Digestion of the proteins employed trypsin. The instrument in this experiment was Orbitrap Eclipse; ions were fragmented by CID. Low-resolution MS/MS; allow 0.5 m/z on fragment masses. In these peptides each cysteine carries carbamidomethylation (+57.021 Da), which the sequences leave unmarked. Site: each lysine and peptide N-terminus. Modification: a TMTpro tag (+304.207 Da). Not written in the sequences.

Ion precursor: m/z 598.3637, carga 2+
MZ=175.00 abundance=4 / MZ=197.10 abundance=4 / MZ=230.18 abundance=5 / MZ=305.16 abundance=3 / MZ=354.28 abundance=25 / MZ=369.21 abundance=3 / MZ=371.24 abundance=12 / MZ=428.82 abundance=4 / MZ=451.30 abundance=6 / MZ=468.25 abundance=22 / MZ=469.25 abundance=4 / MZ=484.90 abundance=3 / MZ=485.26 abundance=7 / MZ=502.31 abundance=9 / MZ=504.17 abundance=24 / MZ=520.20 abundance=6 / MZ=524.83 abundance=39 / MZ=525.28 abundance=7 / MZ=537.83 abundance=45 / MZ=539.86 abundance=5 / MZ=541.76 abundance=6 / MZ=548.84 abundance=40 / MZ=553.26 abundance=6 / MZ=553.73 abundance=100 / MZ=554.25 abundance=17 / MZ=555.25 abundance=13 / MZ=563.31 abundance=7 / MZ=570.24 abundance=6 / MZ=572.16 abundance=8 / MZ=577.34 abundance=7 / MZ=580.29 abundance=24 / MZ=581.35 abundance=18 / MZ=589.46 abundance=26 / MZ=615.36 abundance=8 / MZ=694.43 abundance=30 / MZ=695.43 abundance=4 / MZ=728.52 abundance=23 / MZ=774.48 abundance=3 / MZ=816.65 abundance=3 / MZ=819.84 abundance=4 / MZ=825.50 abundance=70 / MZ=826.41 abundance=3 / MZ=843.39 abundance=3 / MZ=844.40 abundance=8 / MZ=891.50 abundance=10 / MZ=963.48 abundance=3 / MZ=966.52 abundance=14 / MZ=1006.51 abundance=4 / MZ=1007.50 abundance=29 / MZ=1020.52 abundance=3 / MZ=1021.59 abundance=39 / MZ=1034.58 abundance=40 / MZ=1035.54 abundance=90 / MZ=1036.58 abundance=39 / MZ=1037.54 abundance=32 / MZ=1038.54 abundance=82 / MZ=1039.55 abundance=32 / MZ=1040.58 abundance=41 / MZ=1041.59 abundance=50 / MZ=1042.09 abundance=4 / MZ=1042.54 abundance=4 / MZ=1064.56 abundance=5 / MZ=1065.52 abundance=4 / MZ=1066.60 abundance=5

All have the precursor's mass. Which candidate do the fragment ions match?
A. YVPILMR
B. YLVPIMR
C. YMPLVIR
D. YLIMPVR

D: YLIMPVR.

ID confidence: near certain
Interpreted peaks: y1 at 175.00, y3-NH3 at 354.28, y3 at 371.24, b1 at 468.25, b1 iso1 at 469.25, y4-NH3 at 485.26, y4 at 502.31, a2 at 553.26, b2-H2O at 563.31, b2 at 581.35, p-H2O 2+ at 589.46, y5 at 615.36, b3 at 694.43, b3 iso1 at 695.43, y6 at 728.52, b4 at 825.50, b4 iso1 at 826.41, b6 at 1021.59